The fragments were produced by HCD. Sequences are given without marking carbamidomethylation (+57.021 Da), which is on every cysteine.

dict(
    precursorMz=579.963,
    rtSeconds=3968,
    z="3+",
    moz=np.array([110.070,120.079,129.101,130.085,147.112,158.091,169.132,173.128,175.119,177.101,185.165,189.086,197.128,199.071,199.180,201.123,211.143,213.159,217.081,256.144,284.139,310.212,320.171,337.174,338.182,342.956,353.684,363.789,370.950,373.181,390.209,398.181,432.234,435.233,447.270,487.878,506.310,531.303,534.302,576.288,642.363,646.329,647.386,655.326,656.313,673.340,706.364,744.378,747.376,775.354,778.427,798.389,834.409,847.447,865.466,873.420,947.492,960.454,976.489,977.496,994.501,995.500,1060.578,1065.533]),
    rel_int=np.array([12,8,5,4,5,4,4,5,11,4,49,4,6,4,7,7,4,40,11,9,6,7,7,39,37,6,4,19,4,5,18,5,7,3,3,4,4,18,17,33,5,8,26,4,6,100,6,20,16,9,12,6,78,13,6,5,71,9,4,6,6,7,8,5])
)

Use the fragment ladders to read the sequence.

The precursor appears at m/z 579.963 with charge 3+; its neutral mass is 1736.867 Da.

From the C-terminus, the y series, with water plus one proton (19.018) as its origin:
y1 175.119: +156.101 = R
y3 390.209: +215.090 = a gap, perhaps N + T, or Q + S
y4 576.288: +186.079 = W
y5 673.340: +97.052 = P
y6 744.378: +71.038 = A
y7 873.420: +129.042 = E
y8 960.454: +87.034 = S
Whole peptide (MH+) minus the last y ion: 777.42 = an unread stretch

We read the b series from the N-terminus, starting from a proton (1.007):
b2 201.123: +200.116 = a gap, perhaps L/I + S, or T + V
b3 338.182: +137.059 = H
b4 435.233: +97.051 = P
b5 534.302: +99.069 = V
b6 647.386: +113.084 = L/I
b7 778.427: +131.041 = M
b8 865.466: +87.039 = S
b9 994.501: +129.035 = E
b10 1065.533: +71.032 = A

Reading, N- to C-terminus: <gap 200.116>HPVLMSEAPW<gap 215.090>R (unresolved stretches are given as masses). Read L as L or I.

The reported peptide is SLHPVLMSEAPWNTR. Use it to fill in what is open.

The gap of 200.116 is SL, calculated 200.116.
The gap of 215.090 is NT, calculated 215.091.
Total: 1736.867 Da calculated, 1736.867 Da from the precursor.

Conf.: secure, 99%
Peak assignments:
| m/z | ion |
|---|---|
| 175.12 | y_1 |
| 390.21 | y_3 |
| 576.29 | y_4 |
| 673.34 | y_5 |
| 337.17 | y_5^2 |
| 744.38 | y_6 |
| 873.42 | y_7 |
| 960.45 | y_8 |
| 201.12 | b_2 |
| 338.18 | b_3 |
| 435.23 | b_4 |
| 534.30 | b_5 |
| 647.39 | b_6 |
| 778.43 | b_7 |
| 865.47 | b_8 |
| 994.50 | b_9 |
| 1065.53 | b_10 |
| 158.09 | y_1-17 |
| 373.18 | y_3-17 |
| 655.33 | y_5-18 |
| 656.31 | y_5-17 |
| 320.17 | b_3-18 |
| 847.45 | b_8-18 |
| 976.49 | b_9-18 |
| 173.13 | a_2 |
| 506.31 | a_5 |
| 169.13 | int. PV-28 |
| 185.17 | int. VL-28 |
| 189.09 | int. SE-28 |
| 197.13 | int. PV |
| 199.07 | int. SE-18 |
| 213.16 | int. VL |
| 217.08 | int. SE |
| 256.14 | int. PW-28 |
| 284.14 | int. PW |
| 310.21 | int. PVL |
| 398.18 | int. PWN |
| 447.27 | int. LHPV |
| 110.07 | immonium H |
| 995.50 | b_9 isotope |